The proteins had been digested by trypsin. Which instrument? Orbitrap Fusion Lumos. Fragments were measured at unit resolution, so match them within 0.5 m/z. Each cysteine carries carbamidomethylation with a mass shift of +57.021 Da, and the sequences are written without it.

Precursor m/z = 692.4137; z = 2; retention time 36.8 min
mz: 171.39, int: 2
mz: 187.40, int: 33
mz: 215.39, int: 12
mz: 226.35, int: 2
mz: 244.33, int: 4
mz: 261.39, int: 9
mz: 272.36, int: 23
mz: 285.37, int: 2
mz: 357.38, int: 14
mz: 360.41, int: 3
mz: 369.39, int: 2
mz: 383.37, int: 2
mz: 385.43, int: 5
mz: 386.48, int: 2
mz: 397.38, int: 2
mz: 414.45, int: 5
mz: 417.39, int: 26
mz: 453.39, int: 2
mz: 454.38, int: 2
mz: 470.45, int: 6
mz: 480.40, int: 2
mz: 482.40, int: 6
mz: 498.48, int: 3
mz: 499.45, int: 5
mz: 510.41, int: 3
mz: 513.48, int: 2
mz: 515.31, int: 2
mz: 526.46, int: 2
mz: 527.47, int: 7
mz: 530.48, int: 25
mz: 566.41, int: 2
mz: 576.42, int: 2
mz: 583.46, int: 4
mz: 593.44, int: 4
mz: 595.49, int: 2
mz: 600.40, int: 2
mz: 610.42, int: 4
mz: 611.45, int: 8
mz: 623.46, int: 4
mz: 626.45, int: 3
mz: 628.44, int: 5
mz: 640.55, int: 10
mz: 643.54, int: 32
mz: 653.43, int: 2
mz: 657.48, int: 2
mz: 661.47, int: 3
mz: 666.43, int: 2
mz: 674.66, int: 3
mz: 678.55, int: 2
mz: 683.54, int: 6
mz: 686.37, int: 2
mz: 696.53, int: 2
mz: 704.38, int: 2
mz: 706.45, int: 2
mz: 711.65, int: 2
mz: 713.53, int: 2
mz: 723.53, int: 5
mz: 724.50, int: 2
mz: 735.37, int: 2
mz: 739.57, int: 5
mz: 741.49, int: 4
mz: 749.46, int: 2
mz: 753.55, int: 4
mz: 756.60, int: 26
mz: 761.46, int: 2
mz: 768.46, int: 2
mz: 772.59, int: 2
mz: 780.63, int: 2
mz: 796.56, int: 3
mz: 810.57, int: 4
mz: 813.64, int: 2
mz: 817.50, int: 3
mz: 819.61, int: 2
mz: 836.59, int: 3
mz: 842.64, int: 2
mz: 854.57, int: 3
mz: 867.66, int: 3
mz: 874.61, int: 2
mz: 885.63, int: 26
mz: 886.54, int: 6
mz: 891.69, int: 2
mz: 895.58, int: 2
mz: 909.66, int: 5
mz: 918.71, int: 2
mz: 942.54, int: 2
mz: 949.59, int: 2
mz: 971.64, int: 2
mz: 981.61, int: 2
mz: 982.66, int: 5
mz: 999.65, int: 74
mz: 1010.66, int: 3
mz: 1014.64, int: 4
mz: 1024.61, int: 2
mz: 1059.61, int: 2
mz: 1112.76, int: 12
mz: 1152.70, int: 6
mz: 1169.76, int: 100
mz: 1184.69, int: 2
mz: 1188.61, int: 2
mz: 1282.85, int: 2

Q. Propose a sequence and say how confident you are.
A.
1. TLGINEIIIGVNK [almost certain]

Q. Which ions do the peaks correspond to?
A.
187.40 → a2
215.39 → b2
261.39 → y2
272.36 → b3
357.38 → a4
360.41 → y3
385.43 → b4
386.48 → b4 M+1
417.39 → y4
482.40 → b5-NH3
499.45 → b5
513.48 → y5-NH3
530.48 → y5
610.42 → b6-H2O
611.45 → b6-NH3
626.45 → y6-NH3
628.44 → b6
643.54 → y6
683.54 → precursor-H2O 2+
723.53 → b7-H2O
739.57 → y7-NH3
741.49 → b7
756.60 → y7
836.59 → b8-H2O
854.57 → b8
867.66 → y8-H2O
885.63 → y8
886.54 → y8 M+1
982.66 → y9-NH3
999.65 → y9
1112.76 → y10
1152.70 → y11-NH3
1169.76 → y11

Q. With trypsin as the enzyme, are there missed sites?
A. The peptide contains none.

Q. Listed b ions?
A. b2, b3, b4, b5, b6, b7 and b8.